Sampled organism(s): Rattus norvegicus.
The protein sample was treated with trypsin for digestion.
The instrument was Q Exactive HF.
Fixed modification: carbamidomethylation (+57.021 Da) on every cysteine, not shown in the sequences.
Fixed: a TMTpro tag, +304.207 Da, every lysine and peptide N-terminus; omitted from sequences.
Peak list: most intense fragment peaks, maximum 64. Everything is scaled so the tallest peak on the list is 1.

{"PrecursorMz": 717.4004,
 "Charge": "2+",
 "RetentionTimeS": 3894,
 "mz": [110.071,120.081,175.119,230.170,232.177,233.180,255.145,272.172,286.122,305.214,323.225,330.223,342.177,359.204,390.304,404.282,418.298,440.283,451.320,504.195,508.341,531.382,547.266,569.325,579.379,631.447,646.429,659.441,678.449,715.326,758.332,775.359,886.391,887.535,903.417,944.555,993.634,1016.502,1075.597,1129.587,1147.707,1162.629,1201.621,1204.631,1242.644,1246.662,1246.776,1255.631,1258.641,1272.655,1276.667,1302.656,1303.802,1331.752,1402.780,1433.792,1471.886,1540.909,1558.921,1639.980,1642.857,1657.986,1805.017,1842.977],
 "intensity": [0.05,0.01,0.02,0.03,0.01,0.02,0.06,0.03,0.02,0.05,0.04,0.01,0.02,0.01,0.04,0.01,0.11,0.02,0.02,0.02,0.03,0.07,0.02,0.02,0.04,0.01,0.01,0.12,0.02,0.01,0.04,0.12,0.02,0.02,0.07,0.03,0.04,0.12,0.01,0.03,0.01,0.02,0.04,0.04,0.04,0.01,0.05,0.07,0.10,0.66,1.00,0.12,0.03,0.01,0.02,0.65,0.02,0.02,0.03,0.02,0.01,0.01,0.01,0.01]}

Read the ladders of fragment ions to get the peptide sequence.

A neutral mass of 1432.786 Da follows from the precursor at m/z 717.4004 with charge 2+.

Beginning at water plus a proton (19.018), read the y ions from the C-terminus:
y1 175.119: +156.101 = R
y2 272.172: +97.053 = P
y3 359.204: +87.032 = S
y5 547.266: +188.062 = a gap that fits G + M, or S + T (order open)
y7 775.359: +228.093 = a gap that fits D + L/I, or E + V, or M + P, or N + N (order open)
y8 903.417: +128.058 = Q
y9 1016.502: +113.085 = L/I
What is left from the last y ion to MH+: 417.29 = L/I with the terminal +304.21

b ladder, starting at 1.007 for a proton, read from the N-terminus:
b1 418.298: +417.291 = L/I with the terminal +304.21
b2 531.382: +113.084 = L/I
b3 659.441: +128.059 = Q
b5 887.535: +228.094 = a gap that fits D + L/I, or E + V, or M + P, or N + N (order open)
b6 944.555: +57.020 = G
b7 1075.597: +131.042 = M
b8 1162.629: +87.032 = S
Delta (MH+ - H2O - last b): 253.15 = a gap that fits P + R (order open)

Putting the steps together: LLQ[228.094 Da]GMSPR. This is not a full sequence. I and L are not distinguished.

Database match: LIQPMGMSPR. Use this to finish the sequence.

The gap of 228.094 is PM, calculated 228.093.
Total: 1432.786 Da calculated, 1432.786 Da from the precursor.

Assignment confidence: firm, 99%
Peak annotations: 175.119 [y1], 272.172 [y2], 359.204 [y3], 547.266 [y5], 775.359 [y7], 903.417 [y8], 1016.502 [y9], 418.298 [b1], 531.382 [b2], 659.441 [b3], 887.535 [b5], 944.555 [b6], 1075.597 [b7], 1162.629 [b8], 255.145 [y2-NH3], 342.177 [y3-NH3], 758.332 [y7-NH3], 886.391 [y8-NH3], 1242.644 [b9-NH3], 390.304 [a1], 631.447 [a3], 1433.792 [p], 286.122 [internal PMG], 504.195 [internal PMGMS], 305.214 [tag ion]